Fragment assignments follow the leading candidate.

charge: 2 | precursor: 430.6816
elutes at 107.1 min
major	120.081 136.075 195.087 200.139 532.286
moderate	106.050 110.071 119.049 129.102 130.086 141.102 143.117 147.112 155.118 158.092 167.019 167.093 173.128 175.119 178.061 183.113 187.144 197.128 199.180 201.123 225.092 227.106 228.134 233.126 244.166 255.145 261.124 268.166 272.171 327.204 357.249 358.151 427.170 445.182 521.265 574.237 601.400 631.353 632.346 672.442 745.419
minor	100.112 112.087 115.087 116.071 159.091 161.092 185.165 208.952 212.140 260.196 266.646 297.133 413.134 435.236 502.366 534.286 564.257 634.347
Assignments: none
Leading candidate: no confident match
Neutral mass: 859.349 Da

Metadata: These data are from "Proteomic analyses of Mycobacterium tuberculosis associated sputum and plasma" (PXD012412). Species in the dataset: Mycobacterium tuberculosis and Homo sapiens. Experimental condition: extract: FASP tryptic digest. Proteins were proteolysed with trypsin. For these measurements the instrument was Q Exactive and fragmentation was done by HCD.